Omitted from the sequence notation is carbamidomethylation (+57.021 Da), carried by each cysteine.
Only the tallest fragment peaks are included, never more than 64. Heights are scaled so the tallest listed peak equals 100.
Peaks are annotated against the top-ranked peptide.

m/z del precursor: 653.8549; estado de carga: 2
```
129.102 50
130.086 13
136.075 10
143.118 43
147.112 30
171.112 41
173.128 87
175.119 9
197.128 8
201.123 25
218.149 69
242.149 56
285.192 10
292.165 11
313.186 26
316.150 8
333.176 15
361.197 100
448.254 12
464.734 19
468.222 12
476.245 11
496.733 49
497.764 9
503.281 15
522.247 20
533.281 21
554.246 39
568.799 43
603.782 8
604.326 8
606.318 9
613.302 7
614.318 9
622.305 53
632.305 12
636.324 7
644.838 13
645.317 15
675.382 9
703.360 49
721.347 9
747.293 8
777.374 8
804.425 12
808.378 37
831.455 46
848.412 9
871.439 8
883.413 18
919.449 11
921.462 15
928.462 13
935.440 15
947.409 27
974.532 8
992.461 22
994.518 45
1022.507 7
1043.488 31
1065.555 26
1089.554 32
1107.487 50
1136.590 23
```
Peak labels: 147.112 y1 +K, 218.149 y2 +A, 333.176 y3 +D, 503.281 y5 +GI, 703.360 y7 +AE, 831.455 y8 +K, 994.518 y9 +Y, 497.764 y9^2, 1065.555 y10 +A, 533.281 y10^2, 1136.590 y11 +A, 568.799 y11^2, 171.112 b2 +GI, 242.149 b3 +A, 313.186 b4 +A, 476.245 b5 +Y, 675.382 b7 +KA, 804.425 b8 +E, 974.532 b10 +GI, 1089.554 b11 +D, 129.102 y1-H2O, 130.086 y1-NH3, 201.123 y2-NH3, 316.150 y3-NH3, 614.318 y6-H2O, 143.118 a2, 285.192 a4, 448.254 a5, 292.165 internal YK, 136.075 imm Y
ID: GIAAYKAEGIDAK (prob. 0.50) / GLAAYKAEGIDAK (prob. 0.50)
Precursor neutral mass: 1305.695 Da
Further peaks fit a co-eluting peptide: IGNTLSDSGTVSR (2+, m/z 653.83): 175.119 y1, 606.318 y6, 721.347 y7, 808.378 y8, 921.462 y9, 1022.507 y10

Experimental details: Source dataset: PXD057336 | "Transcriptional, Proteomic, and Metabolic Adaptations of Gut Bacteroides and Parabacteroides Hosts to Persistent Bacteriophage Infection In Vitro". The study asks how gut Bacteroides and Parabacteroides hosts adapt to persistent phage infection (crAss-like and other phages), allowing phage and host to coexist. Four phage-host pairs were serially co-cultured with phage, or without phage as controls, for 5 days in FAB medium, with 4 biological replicates each. Cell pellets and culture supernatants were collected at mid-log phase on day 5 for proteomics. The protease used was trypsin. Mass spectrometer: Orbitrap Exploris 480. Fragmentation method: HCD.